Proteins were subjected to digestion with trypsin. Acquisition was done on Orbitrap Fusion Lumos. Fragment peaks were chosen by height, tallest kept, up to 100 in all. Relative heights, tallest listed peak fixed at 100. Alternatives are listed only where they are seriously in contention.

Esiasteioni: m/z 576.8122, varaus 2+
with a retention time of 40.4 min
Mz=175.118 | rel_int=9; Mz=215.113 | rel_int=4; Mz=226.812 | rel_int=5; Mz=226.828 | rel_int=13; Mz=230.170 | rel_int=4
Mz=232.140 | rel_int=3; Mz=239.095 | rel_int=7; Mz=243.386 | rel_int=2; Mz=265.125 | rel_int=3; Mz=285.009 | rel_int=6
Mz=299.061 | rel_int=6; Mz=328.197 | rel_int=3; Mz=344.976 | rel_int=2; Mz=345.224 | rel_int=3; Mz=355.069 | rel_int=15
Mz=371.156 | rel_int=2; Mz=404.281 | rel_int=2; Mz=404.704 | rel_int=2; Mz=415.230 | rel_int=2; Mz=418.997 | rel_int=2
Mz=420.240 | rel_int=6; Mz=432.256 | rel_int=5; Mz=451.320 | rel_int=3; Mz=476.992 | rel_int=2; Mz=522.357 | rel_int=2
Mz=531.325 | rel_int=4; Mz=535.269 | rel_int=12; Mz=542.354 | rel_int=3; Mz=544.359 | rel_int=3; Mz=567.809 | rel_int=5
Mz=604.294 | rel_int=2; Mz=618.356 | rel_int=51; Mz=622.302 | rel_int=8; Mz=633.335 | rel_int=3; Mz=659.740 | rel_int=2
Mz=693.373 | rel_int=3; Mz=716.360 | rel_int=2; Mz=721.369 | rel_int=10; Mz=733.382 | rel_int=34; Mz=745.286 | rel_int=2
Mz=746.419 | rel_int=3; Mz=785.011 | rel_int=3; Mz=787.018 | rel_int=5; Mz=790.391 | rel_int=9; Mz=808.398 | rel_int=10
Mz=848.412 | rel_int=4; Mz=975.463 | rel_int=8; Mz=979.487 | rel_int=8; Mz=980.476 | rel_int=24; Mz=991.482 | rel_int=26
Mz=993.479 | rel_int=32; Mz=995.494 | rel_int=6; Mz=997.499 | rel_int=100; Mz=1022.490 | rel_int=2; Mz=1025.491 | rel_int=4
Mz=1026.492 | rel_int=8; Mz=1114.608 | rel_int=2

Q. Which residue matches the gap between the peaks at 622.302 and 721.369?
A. Observed 99.067, residue mass 99.068, matched to valine (V).

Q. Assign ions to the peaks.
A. y6 = 618.356, y7 = 733.382, b2 = 535.269, b4 = 721.369, b5 = 808.398, y1 = 175.118, b5-18 = 790.391, b3 = 622.302, b1 = 420.240, y4 = 432.256, p-18^2 = 567.809, y5 = 531.325, y2-17 = 215.113, a4 = 693.373, y3 = 345.224, y2 = 232.140, y3-17 = 328.197, b3-18 = 604.294, y4-17 = 415.230, y7-17 = 716.360

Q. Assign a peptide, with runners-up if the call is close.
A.
- [+304.2071]-DDSVSLGR, almost certain, 99%